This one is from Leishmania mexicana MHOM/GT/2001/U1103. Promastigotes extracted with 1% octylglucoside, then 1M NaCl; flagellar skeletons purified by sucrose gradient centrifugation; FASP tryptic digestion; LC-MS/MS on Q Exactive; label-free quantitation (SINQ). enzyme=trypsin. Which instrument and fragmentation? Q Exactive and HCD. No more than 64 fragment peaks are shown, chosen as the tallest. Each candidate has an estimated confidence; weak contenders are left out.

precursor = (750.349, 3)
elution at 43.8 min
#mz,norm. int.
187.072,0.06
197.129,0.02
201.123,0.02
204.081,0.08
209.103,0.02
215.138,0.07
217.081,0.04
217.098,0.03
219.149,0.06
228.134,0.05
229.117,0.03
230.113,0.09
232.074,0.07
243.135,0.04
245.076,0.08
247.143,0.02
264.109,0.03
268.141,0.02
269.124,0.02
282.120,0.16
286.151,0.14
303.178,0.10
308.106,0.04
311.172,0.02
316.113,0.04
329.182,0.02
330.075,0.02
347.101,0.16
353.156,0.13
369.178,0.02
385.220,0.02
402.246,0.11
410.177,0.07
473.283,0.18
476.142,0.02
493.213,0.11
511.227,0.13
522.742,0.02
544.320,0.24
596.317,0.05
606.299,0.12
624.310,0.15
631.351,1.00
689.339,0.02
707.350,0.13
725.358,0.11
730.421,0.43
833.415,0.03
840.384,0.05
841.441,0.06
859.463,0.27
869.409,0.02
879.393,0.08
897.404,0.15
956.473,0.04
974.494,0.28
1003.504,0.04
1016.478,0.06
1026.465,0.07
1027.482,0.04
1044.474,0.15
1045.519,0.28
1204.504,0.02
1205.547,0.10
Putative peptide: SGHAGTLTN(+0.98)GFC(+57.02)ADEVSAAVQR, 0.99
Chemical formula: C92H145N29O35S | Theoretical neutral mass: 2248.0179 Da | Backbone bonds with an ion: 18 of 21 | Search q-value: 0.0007 | Protein's organism: Leishmania mexicana
Ion assignments: y6+ = 631.351, y7+ = 730.421, y9+ = 974.494, y10+ = 1045.519, y8+ = 859.463, y5+ = 544.320, y4+ = 473.283, b3+ = 282.120, int. C(+57.02)AD = 347.101, b11+ = 1044.474, b7+ = 624.310, b10+ = 897.404, y2-NH3+ = 286.151, b4+ = 353.156, b6+ = 511.227, b8-H2O+ = 707.350, b7-H2O+ = 606.299, b8+ = 725.358, b6-H2O+ = 493.213, y3+ = 402.246, y2+ = 303.178, y11+ = 1205.547, int. AGT = 230.113, b10-H2O+ = 879.393, int. DE = 245.076, int. C(+57.02)A-CO = 204.081, int. C(+57.02)A = 232.074, b5+ = 410.177, int. TL = 215.138, b11-H2O+ = 1026.465, a11+ = 1016.478, int. AD = 187.072, a7+ = 596.317, b9+ = 840.384, int. VQ = 228.134, int. FC(+57.02) = 308.106, y9-H2O+ = 956.473, int. ADE = 316.113, int. TN(+0.98) = 217.081, b3-H2O+ = 264.109, int. EV = 229.117, int. TL-H2O = 197.129, a10+ = 869.409, int. EV-CO = 201.123, int. HA = 209.103, int. C(+57.02)ADE = 476.142, int. VSAA = 329.182, y3-NH3+ = 385.220, b11++ = 522.742, b12+ = 1204.504